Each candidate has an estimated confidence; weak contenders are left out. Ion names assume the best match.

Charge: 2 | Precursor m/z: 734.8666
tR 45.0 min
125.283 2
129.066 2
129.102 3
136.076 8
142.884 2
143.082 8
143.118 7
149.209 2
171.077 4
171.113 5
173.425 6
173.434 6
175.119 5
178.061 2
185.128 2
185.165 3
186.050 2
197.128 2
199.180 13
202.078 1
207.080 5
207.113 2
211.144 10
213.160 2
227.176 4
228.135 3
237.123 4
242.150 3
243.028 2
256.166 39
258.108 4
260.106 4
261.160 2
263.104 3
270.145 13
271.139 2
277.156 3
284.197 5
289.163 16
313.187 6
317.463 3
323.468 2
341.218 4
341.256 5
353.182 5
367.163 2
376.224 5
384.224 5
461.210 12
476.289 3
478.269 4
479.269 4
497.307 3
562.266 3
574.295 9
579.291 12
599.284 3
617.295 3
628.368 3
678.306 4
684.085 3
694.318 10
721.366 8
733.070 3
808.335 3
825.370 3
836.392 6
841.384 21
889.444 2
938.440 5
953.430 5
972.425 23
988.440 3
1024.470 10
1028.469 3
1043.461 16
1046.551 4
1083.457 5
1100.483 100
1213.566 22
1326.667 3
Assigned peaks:
579.291 y4
694.318 y5 +D
841.384 y6 +F
972.425 y7 +M
1043.461 y8 +A
1100.483 y9 +G
1213.566 y10 +I
143.082 b2 +AA
256.166 b3 +L
497.307 b6 +IGA
1046.551 b10
258.108 y2-H2O
562.266 y4-NH3
1083.457 y9-NH3
129.066 int GA
143.118 int IG-CO
171.113 int IG
185.128 int AL
199.180 int LI-CO
227.176 int LI
242.150 int IGA
260.106 int GAM
263.104 int FD
284.197 int LIG
Shortlist:
1) AALIGAMFDRFQE	0.99
Modifications: none
Formula: C66H101N17O19S
Calculated mass: 1467.7180 Da
Precursor mass error: +0.4 ppm
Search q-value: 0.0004
From protein: Uncharacterized protein (BVRB_4g096840, A0A0J8E4B8)
Protein positions: 201-213
Measured neutral mass: 1467.719 Da

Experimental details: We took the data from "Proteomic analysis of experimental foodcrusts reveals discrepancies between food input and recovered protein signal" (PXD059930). Cleavage enzyme: trypsin. Instrument used: Orbitrap Fusion. Fragmentation used: HCD.